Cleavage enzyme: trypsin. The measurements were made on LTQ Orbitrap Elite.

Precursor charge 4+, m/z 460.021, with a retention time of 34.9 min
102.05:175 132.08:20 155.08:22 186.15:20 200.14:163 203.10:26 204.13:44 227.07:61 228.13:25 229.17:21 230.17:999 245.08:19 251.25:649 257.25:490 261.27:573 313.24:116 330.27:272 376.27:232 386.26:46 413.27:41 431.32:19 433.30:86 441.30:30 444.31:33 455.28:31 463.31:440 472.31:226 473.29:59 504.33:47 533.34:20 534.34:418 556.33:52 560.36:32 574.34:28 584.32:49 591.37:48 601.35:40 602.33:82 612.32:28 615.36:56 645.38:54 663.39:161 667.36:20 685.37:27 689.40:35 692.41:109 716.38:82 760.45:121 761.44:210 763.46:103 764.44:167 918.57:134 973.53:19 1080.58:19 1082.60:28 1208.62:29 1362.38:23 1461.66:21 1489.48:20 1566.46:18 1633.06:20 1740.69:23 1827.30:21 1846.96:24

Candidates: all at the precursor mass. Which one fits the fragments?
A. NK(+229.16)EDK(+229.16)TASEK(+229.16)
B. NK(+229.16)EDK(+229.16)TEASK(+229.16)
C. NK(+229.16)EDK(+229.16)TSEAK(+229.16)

B
Matches (b and y ions) = 6 for A, 8 for B and 6 for C.

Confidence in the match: 99%
Assigned peaks: 102.05 [imm E] | 230.17 [intact tag] | 376.27 [y1] | 444.31 [a2] | 455.28 [b2-NH3] | 463.31 [y2] | 472.31 [b2] | 534.34 [y3] | 556.33 [internal DK(+229.16)T-H2O] | 574.34 [internal DK(+229.16)T] | 584.32 [b3-NH3] | 601.35 [b3] | 602.33 [internal K(+229.16)ED] | 645.38 [y4-H2O] | 663.39 [y4] | 716.38 [b4] | 764.44 [y5]